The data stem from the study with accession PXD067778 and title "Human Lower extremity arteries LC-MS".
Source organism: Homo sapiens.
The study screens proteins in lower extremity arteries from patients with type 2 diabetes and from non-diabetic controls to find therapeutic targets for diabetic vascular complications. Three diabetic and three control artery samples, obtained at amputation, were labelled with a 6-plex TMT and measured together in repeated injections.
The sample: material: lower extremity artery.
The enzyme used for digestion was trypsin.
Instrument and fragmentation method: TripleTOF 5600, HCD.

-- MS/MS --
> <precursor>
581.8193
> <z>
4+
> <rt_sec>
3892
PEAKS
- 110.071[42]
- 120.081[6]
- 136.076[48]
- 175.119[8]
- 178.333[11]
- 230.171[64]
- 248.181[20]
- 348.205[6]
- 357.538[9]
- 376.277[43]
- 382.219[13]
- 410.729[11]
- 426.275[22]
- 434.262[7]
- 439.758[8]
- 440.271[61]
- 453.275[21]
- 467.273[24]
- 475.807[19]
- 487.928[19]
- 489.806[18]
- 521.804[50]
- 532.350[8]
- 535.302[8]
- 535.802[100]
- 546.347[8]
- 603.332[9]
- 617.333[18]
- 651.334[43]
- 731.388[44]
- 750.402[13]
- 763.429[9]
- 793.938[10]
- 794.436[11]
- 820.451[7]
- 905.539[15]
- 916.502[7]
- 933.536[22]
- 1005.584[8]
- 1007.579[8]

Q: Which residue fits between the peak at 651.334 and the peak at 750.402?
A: They sit 99.068 apart, and that matches valine (V) (residue mass 99.068).

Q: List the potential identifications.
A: [TMT6plex]-VRYDGIHYLDIVDC[Carbamidomethyl]K[TMT6plex], 99%

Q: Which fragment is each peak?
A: 110.071: immonium H, 136.076: immonium Y, 230.171: intact tag, 357.538: b7^3+, 376.277: y1, 382.219: b4^2+, 410.729: b5^2+, 467.273: b6^2+, 487.928: b10^3+, 535.802: b7^2+, 617.333: b8^2+, 651.334: y3, 731.388: b10^2+, 750.402: y4, 763.429: b4, 820.451: b5, 905.539: a6, 916.502: b6-17, 933.536: b6

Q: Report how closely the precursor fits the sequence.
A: Error +3.5 ppm vs. calculated m/z 581.8173.

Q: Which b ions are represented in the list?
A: b4, b5, b6, b7, b8 and b10.

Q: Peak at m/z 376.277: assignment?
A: The signal at m/z 376.277 is annotated y1: the last residue (K), charge 1+.